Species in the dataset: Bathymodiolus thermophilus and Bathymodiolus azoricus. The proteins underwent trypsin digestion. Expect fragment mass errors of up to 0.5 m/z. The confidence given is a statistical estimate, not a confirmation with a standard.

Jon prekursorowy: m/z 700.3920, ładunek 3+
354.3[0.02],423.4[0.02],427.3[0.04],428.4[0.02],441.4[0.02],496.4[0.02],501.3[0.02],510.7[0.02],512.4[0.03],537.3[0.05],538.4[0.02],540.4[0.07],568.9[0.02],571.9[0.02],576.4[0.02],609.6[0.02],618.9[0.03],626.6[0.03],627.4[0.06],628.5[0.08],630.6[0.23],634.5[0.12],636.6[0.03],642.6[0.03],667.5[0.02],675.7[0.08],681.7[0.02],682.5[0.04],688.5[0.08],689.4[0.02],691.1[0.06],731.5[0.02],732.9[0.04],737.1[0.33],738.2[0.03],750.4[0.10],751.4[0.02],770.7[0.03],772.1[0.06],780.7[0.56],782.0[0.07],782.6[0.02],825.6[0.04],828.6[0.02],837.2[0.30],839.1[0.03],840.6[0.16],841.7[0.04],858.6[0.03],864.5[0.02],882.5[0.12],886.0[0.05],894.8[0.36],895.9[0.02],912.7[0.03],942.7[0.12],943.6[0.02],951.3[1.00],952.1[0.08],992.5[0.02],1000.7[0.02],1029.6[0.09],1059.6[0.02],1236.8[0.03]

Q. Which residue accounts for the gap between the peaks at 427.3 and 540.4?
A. Spacing 113.1 -> leucine or isoleucine (L/I), residue mass 113.1.

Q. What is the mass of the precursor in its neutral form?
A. That works out to 2098.154 Da: (m/z − 1.00728) × 3.

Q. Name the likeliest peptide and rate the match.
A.
1. VVLDLSGRPGLELNVNFTR	firm, 99%

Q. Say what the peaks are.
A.
- 537.3: y4
- 750.4: y6
- 992.5: y8
- 630.6: y11 2+
- 737.1: y13 2+
- 780.7: y14 2+
- 837.2: y15 2+
- 894.8: y16 2+
- 951.3: y17 2+
- 634.5: y17 3+
- 1000.7: y18 2+
- 427.3: b4
- 540.4: b5
- 627.4: b6
- 840.6: b8
- 1236.8: b12
- 618.9: b12 2+
- 782.0: b15 2+
- 839.1: b16 2+
- 912.7: b17 2+
- 628.5: y17-H2O 3+
- 538.4: y4 13C
- 751.4: y6 13C
- 841.7: b8 13C